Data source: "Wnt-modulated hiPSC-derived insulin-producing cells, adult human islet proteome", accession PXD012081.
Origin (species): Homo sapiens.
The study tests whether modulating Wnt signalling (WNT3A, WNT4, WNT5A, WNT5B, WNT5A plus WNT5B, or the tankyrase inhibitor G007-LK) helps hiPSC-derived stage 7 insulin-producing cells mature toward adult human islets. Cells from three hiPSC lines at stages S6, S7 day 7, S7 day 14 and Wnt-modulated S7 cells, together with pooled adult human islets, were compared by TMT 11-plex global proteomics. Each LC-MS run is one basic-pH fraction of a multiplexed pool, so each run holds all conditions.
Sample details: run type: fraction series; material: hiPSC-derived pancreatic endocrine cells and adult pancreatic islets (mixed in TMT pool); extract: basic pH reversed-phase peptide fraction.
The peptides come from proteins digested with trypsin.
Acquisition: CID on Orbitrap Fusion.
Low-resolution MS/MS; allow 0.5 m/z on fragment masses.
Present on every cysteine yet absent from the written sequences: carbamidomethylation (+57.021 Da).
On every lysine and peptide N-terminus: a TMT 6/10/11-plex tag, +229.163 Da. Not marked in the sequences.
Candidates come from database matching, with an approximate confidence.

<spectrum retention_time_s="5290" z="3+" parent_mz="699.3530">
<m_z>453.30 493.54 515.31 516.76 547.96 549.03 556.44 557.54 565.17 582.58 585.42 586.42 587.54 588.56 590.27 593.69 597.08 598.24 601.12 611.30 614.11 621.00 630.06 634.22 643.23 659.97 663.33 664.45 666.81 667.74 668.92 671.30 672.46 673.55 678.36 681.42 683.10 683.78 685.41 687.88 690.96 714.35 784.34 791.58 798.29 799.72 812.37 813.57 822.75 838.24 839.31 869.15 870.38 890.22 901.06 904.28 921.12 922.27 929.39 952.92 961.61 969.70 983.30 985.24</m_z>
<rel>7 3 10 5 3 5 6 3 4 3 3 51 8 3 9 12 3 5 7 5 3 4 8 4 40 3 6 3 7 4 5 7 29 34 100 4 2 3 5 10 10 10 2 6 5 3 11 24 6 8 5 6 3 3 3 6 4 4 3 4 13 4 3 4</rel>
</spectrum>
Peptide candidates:
- VADAILGNQM[Oxidation]FTHYDR | 0.99
Theoretical neutral mass: 2095.0360 Da
Mass error: +0.6 ppm
Explained intensity: 32%
Bonds covered: 6 of 15
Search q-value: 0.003
Protein match: Clathrin heavy chain 1 (CLTC, Q00610)
Organism: Homo sapiens
Peptide ends: one end was not made by the enzyme
Residues whose order the peaks leave open: V1-D3, G7-M10, F11-T12, H13-D15
Peak annotations: 586.42 b4, 643.23 y10(2+), 813.57 b13-H2O(2+), 961.61 b15(2+), 812.37 b6, 515.31 b3, 590.27 y4, 630.06 b10(2+), 587.54 b4 M+1, 838.24 y6, 839.31 y6 M+1